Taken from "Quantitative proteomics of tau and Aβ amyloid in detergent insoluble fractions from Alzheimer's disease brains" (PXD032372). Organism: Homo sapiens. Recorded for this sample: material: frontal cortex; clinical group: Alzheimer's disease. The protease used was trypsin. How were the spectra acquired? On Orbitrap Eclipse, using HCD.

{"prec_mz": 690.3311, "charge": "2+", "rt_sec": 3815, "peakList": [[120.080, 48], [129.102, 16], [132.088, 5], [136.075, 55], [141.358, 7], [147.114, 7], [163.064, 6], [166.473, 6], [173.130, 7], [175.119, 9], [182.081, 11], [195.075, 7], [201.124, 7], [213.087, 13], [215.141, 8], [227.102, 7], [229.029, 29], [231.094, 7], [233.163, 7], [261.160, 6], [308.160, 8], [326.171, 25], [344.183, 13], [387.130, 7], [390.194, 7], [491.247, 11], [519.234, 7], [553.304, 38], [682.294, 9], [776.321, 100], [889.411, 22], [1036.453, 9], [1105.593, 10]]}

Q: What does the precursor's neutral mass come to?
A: M = (m/z − 1.00728) × 2 = 1378.648 Da.

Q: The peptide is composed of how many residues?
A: 11 amino acid residues.

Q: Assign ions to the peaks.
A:
| m/z | ion |
|---|---|
| 147.114 | y1 +K |
| 390.194 | y3 +NE |
| 519.234 | y4 +E |
| 776.321 | y6 +PC[Carbamidomethyl] |
| 889.411 | y7 +I |
| 1036.453 | y8 +F |
| 231.094 | b2 +ET |
| 344.183 | b3 +L |
| 491.247 | b4 +F |
| 129.102 | y1-H2O |
| 213.087 | b2-H2O |
| 326.171 | b3-H2O |
| 233.163 | internal LF-CO |
| 261.160 | internal LF |
| 387.130 | internal PC[Carbamidomethyl]E |
| 120.080 | immonium F |

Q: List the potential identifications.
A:
  ETLFIPC[Carbamidomethyl]ENEK [0.99]

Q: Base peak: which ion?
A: m/z 776.321 is y6: the last 6 residues (PCENEK), charge 1+.